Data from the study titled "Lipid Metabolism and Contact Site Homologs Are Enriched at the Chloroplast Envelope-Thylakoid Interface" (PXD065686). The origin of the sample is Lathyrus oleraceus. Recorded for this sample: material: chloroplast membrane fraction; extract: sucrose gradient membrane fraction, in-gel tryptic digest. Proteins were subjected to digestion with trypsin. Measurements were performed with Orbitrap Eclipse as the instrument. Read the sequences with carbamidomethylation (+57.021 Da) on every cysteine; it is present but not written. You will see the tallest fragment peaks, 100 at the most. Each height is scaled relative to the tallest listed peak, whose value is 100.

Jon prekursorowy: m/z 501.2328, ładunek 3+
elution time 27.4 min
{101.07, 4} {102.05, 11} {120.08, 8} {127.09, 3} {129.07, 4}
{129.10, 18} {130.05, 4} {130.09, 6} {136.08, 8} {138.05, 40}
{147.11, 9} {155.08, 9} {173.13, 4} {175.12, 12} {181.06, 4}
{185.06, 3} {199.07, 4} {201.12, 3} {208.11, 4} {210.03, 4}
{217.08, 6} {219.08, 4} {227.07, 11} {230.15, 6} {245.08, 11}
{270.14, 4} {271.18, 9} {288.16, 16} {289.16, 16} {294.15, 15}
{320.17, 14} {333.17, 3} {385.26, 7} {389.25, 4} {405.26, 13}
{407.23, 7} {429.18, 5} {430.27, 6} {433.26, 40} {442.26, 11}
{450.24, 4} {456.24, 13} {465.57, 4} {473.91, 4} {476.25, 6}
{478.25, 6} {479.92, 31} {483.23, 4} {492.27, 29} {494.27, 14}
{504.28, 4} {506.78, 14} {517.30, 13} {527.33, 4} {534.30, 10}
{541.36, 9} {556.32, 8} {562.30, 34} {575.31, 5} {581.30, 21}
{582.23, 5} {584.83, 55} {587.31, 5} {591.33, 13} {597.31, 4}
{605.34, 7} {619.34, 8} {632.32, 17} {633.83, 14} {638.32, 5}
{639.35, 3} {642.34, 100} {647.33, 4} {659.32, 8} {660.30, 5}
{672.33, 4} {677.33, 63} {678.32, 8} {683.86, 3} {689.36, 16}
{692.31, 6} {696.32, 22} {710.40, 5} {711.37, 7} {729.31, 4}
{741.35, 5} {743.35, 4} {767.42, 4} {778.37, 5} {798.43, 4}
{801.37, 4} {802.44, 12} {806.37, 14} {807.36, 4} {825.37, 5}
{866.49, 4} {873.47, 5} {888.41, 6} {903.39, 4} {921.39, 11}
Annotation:
m/z 147.11: y1
m/z 294.15: y2
m/z 407.23: y3
m/z 494.27: y4
m/z 581.30: y5
m/z 696.32: y6
m/z 825.37: y7
m/z 320.17: b2
m/z 433.26: b3
m/z 562.30: b4
m/z 677.33: b5
m/z 806.37: b6
m/z 921.39: b7
m/z 129.10: y1-H2O
m/z 130.09: y1-NH3
m/z 230.15: y2-CH4SO
m/z 430.27: y4-CH4SO
m/z 517.30: y5-CH4SO
m/z 632.32: y6-CH4SO
m/z 678.32: y6-H2O
m/z 807.36: y7-H2O
m/z 659.32: b5-H2O
m/z 660.30: b5-NH3
m/z 903.39: b7-H2O
m/z 405.26: a3
m/z 534.30: a4
m/z 778.37: a6
m/z 270.14: int SSL-H2O
m/z 288.16: int SSL
m/z 102.05: immonium E
m/z 136.08: immonium Y
Matches:
1) RYLEDEDSSLM(ox)K, probability 99%
Chemical formula: C62H100N16O25S
Precursor mass error: -0.0 ppm
Explained intensity: 40%
Source protein: Uncharacterized protein (KIW84_032378, A0A9D5AWI5)
Protein positions: 7-18
Species: Pisum sativum
Neutral mass: 1500.677 Da